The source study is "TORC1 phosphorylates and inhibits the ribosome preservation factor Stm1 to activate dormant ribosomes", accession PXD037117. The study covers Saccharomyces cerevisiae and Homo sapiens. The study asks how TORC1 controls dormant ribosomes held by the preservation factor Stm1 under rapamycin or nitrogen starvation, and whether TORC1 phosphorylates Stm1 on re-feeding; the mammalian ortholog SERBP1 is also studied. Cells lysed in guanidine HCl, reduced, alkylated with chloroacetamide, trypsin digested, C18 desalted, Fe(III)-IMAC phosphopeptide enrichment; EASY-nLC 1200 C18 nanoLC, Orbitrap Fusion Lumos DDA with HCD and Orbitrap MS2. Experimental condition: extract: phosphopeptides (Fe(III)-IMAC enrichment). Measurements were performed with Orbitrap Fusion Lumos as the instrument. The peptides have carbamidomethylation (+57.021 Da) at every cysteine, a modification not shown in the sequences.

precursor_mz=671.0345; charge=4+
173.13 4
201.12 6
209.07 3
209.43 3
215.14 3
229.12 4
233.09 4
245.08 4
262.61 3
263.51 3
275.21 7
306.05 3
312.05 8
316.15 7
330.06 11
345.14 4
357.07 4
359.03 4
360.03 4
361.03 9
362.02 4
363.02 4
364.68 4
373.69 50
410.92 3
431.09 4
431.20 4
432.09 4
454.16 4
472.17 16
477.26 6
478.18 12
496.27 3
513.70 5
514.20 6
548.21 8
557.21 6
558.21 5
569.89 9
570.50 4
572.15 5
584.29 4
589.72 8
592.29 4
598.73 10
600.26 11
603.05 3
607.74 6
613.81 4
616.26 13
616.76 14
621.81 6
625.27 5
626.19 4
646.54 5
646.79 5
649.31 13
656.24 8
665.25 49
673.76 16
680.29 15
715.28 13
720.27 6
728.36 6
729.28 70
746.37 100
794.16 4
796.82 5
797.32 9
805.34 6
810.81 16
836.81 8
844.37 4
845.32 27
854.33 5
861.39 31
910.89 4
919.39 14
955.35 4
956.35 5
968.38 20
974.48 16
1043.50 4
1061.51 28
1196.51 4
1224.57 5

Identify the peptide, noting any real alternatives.
#1 RRNS[Phospho]MDDASTDQYSLDPGDSDKK 99%

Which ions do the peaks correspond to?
{"746.37": "y7", "729.28": "b12++", "373.69": "y7++", "665.25": "b11++", "861.39": "y8", "1061.51": "y10", "845.32": "b14-H2O++", "968.38": "b16++", "810.81": "b13++", "472.17": "int(PGDSD)", "974.48": "y9", "680.29": "b12-H3PO4++", "919.39": "b16-H3PO4++", "616.76": "b11-H3PO4++ M+1", "649.31": "y6", "616.26": "b11-H3PO4++", "478.18": "b7++", "600.26": "int(PGDSDK)", "598.73": "b10-H2O++", "569.89": "b14+++", "656.24": "b11-H2O++", "548.21": "b9-H2O++", "275.21": "y2", "316.15": "int(SLD)", "477.26": "y4", "805.34": "b14-H3PO4++", "720.27": "b12-H2O++", "557.21": "b9++", "514.20": "b8++ M+1", "201.12": "int(SL)", "607.74": "b10++", "728.36": "y7-H2O", "646.54": "precursor-H3PO4++++", "1224.57": "y11", "854.33": "b14++", "646.79": "precursor-H3PO4++++ M+1", "513.70": "b8++", "956.35": "b7 M+1", "173.13": "int(SL-CO)", "229.12": "int(LD)", "955.35": "b7", "345.14": "int(TDQ)", "364.68": "y7-H2O++", "1043.50": "y10-H2O", "844.37": "y8-NH3", "431.20": "y8++", "592.29": "y5", "496.27": "b4-H3PO4"}

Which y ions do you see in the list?
y2, y4, y5, y6, y7, y8, y9, y10 and y11.

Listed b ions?
b7, b8, b9, b10, b11, b12, b13, b14 and b16.